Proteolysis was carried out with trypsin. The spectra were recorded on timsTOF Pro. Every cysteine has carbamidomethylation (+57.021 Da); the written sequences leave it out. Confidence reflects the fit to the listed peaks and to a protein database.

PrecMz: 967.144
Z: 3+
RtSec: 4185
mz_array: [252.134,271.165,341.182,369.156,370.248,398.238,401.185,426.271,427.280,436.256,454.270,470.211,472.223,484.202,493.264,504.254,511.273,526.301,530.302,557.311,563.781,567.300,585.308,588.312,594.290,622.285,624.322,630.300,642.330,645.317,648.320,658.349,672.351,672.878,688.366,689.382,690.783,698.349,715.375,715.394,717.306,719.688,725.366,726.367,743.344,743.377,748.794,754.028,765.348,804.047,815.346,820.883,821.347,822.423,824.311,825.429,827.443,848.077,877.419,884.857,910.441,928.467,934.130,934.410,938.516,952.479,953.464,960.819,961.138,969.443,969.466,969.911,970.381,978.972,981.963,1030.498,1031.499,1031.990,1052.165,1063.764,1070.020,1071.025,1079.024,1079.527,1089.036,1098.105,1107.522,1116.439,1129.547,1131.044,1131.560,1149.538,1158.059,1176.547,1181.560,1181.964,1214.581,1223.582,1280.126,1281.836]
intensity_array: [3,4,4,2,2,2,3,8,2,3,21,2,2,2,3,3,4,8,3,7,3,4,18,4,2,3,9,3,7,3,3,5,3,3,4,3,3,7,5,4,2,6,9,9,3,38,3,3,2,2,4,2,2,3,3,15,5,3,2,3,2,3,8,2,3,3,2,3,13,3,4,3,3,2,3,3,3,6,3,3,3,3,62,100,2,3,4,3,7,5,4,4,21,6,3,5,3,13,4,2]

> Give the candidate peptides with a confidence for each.
#1 TPAALMGTPPGMSQSEYELIHSAQVQR	98%

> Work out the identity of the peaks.
252.134 b3-H2O; 341.182 b4; 426.271 a5; 436.256 b5-H2O; 454.270 b5; 470.211 int. PPGMS; 526.301 y9(2+); 530.302 y4; 557.311 a6; 567.300 b6-H2O; 585.308 b6; 624.322 b7-H2O; 642.330 b7; 672.351 y11(2+); 688.366 y6; 725.366 b8-H2O; 743.377 b8; 822.423 b9-H2O; 825.429 y7; 938.516 y8; 953.464 y16(2+); 961.138 parent-H2O(3+); 981.963 y17(2+); 1030.498 y18(2+); 1070.020 y19-H2O(2+); 1079.024 y19(2+); 1079.527 y19(2+)+i; 1107.522 b12-H2O; 1129.547 y20(2+); 1149.538 y21-NH3(2+); 1158.059 y21(2+); 1176.547 b23-H2O(2+); 1214.581 y22-H2O(2+); 1223.582 y22(2+); 1280.126 y23(2+)